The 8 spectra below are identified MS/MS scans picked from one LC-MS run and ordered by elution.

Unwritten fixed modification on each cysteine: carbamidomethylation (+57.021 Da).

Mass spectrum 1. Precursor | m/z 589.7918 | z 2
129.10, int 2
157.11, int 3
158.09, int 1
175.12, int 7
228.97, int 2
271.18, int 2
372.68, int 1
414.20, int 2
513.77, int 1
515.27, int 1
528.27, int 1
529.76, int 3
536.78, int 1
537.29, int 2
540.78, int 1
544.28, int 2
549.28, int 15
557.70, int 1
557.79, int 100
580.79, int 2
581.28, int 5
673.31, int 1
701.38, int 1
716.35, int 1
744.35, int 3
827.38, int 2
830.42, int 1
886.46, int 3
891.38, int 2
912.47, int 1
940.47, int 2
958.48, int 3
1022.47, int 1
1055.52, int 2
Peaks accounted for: 157.11: y1-H2O+, 158.09: y1-NH3+, 175.12: y1+, 271.18: y2-NH3+, 372.68: b6++, 414.20: b3+, 557.79: precursor-CH4SO++, 580.79: precursor-H2O++, 581.28: precursor-NH3++, 673.31: b5+, 701.38: y6-CH4SO+, 716.35: a6+, 744.35: b6+, 827.38: b7-CH4SO+, 830.42: y7-CH4SO+, 891.38: b7+, 940.47: b8-CH4SO+, 958.48: y8-CH4SO+, 1022.47: y8+
Top candidate: RQEMQAM(+15.99)IR
Confidence: highly likely
Chemical formula: C46H83N17O15S2
Intensity explained: 79%
Bonds covered: 6 of 8
Precursor neutral mass: 1177.569 Da
Order taken from the database: Q2-E3, M4-Q5

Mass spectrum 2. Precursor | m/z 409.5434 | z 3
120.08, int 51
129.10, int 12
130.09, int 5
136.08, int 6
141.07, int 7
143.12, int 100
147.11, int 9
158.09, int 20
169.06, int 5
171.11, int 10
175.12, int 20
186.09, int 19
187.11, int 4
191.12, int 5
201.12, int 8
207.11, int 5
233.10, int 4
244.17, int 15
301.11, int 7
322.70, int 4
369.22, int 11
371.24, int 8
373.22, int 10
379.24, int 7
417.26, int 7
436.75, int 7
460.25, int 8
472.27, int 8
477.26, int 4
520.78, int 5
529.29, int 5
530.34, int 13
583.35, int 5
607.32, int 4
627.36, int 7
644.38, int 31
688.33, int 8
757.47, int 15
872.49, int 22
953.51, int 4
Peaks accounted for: 120.08: immonium F, 141.07: b2-H2O+, 158.09: y1-NH3+, 175.12: y1+, 187.11: y3++, 373.22: y3+, 460.25: y4+, 607.32: y5+
Top candidate: TGKDFAFSPTR
Confidence: highly likely
Chemical formula: C55H83N15O17
Intensity explained: 25%
Bonds covered: 4 of 10
Precursor neutral mass: 1225.608 Da
Order taken from the database: T1-A6, P9-T10

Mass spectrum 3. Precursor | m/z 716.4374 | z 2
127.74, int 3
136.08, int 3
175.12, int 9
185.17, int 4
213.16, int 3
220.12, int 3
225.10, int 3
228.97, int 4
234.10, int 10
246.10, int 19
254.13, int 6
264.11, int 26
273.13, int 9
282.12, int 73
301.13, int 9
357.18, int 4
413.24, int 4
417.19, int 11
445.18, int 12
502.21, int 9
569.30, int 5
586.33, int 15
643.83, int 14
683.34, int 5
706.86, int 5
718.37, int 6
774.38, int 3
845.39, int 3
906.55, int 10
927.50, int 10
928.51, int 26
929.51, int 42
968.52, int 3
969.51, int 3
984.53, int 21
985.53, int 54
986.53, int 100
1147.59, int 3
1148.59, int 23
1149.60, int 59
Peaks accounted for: 175.12: y1+, 413.24: b4+, 906.55: y8+
Top candidate: EAIVLPKPPSKPR
Confidence: highly likely
Chemical formula: C66H114N18O17
Intensity explained: 4%
Bonds covered: 3 of 12
Precursor neutral mass: 1430.860 Da
Order taken from the database: E1-V4, P6-P12
Another precursor seems to contribute: GSHYGPIMPVSQR (2+), giving 282.12: b3+, 445.18: b4+, 502.21: b5+, 586.33: y5+, 984.53: y9+, 1147.59: y10+

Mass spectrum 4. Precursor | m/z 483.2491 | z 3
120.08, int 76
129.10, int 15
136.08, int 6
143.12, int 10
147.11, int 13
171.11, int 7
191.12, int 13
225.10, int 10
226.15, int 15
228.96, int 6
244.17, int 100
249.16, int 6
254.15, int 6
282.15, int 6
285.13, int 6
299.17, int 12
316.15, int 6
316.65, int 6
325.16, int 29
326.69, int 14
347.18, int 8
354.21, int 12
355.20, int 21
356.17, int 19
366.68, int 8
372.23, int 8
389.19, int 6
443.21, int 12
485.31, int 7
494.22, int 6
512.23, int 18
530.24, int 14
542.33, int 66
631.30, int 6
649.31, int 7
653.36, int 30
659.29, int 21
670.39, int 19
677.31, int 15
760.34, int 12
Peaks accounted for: 120.08: immonium F, 129.10: y1-H2O+, 143.12: internal GL-CO, 147.11: y1+, 171.11: internal GL, 191.12: a2+, 225.10: internal HS, 226.15: y2-H2O+, 244.17: y2+, 285.13: internal FH, 299.17: internal QGL, 354.21: y3-H2O+, 355.20: y3-NH3+, 356.17: b3+, 372.23: y3+, 443.21: b4+, 485.31: y4+, 512.23: b5-H2O+, 530.24: b5+, 542.33: y5+, 649.31: a6+, 653.36: y6-NH3+, 659.29: b6-H2O+, 670.39: y6+, 677.31: b6+, 760.34: b7-H2O+
Top candidate: AFHSSFTQGLQPK
Confidence: almost certain
Chemical formula: C66H98N18O19
Intensity explained: 82%
Bonds covered: 10 of 12
Precursor neutral mass: 1446.725 Da
Order taken from the database: A1-H3

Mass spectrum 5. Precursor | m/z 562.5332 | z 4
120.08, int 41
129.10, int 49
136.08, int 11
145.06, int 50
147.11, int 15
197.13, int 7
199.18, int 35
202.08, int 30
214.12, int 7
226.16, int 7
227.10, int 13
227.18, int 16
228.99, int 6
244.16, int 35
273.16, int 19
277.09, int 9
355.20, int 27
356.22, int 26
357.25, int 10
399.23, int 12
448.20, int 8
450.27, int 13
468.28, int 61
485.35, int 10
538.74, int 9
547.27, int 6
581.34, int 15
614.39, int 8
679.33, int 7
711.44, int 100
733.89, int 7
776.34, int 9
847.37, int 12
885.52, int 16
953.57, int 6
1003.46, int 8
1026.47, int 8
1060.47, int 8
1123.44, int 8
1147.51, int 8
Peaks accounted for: 120.08: immonium F, 129.10: y1-H2O+, 136.08: immonium Y, 145.06: b2+, 147.11: y1+, 202.08: b3+, 214.12: internal VN, 226.16: y2-H2O+, 227.10: internal PE, 244.16: y2+, 277.09: internal M(+15.99)E, 355.20: internal PEK, 356.22: y6++, 357.25: y3+, 448.20: internal FYH, 468.28: y8-H2O++, 485.35: y4+, 538.74: b10++, 614.39: y5+, 711.44: y6+, 953.57: y8+, 1147.51: b11+
Top candidate: SGGVFYHVNDAM(+15.99)EIPEKLPK
Confidence: almost certain
Chemical formula: C101H155N25O31S
Intensity explained: 72%
Bonds covered: 11 of 19
Precursor neutral mass: 2246.104 Da
Order taken from the database: S1-G2, V4-D10, E13-I14

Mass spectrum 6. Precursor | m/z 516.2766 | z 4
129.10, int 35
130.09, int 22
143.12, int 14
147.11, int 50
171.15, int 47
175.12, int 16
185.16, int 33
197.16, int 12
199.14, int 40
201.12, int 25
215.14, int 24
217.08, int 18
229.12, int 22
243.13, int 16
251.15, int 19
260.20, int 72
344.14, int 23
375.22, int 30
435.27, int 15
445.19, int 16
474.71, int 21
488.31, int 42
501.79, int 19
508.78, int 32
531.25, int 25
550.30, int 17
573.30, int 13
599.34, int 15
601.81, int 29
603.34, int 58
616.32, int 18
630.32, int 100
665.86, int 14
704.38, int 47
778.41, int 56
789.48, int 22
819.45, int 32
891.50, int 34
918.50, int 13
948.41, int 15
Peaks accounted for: 129.10: y1-H2O+, 130.09: y1-NH3+, 147.11: y1+, 185.16: a2+, 201.12: internal VT, 215.14: internal LT, 217.08: internal TD, 229.12: internal DL, 251.15: internal HL, 260.20: y2+, 344.14: internal DLD, 375.22: y3+, 445.19: internal TDLD, 488.31: y4+, 508.78: b9++, 573.30: b10++, 601.81: b11++, 603.34: y5+, 630.32: b12++, 704.38: y6+
Top candidate: VIVHLTTHDEGGVTDLDLK
Confidence: almost certain
Chemical formula: C90H148N24O31
Intensity explained: 60%
Bonds covered: 10 of 18
Precursor neutral mass: 2061.077 Da
Order taken from the database: V1-D9

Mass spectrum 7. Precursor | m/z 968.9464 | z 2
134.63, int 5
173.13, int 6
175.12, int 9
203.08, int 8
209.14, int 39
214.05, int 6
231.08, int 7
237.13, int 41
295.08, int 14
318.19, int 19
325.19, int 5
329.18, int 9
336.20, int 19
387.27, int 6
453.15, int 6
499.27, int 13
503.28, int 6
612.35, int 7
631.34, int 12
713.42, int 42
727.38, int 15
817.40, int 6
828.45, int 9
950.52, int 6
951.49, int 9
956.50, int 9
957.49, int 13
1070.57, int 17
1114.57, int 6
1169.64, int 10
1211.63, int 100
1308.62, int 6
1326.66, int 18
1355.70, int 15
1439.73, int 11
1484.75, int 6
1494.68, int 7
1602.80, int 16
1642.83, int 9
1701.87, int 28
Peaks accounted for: 231.08: b2-CH4SO+, 295.08: b2+, 325.19: internal PLN, 453.15: b4+, 503.28: y4+, 713.42: y6+, 828.45: y7+, 957.49: y8+, 1070.57: y9+, 1169.64: y10+, 1355.70: y12+, 1484.75: y13+
Top candidate: M(+15.99)M(+15.99)GTEGEVIEDPLNLEK
Confidence: almost certain
Chemical formula: C80H133N19O32S2
Intensity explained: 26%
Bonds covered: 9 of 16
Precursor neutral mass: 1935.878 Da
Order taken from the database: G3-T4, G6-E7, P12-L13, N14-K17

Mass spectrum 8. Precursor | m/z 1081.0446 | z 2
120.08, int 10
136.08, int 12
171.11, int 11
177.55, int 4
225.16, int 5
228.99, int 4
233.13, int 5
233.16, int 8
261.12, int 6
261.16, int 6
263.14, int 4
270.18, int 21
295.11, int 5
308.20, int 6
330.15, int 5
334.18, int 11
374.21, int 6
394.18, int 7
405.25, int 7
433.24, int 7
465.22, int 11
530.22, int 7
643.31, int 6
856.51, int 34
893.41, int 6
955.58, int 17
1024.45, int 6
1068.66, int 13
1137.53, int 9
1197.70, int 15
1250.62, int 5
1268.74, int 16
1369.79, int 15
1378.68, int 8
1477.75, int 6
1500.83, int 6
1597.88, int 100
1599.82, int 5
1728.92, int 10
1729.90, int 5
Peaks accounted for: 120.08: immonium F, 136.08: immonium Y, 893.41: y8+, 1024.45: y9+, 1137.53: y10+, 1250.62: y11+, 1378.68: y12+, 1477.75: y13+
Top candidate: YFPYLVQILMGGYDTQPR
Confidence: highly likely
Chemical formula: C102H149N23O27S
Intensity explained: 14%
Bonds covered: 6 of 17
Precursor neutral mass: 2160.075 Da
Order taken from the database: Y1-L5, G11-R18

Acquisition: Recorded for this sample: organism: Metallosphaera javensis and Candidatus Micrarchaeota ARM-1; material: whole cells; treatment: co-culture with symbiont ARM-1. Protease used: trypsin. Mass spectrometer: Orbitrap Exploris 480. Fragmentation method: HCD.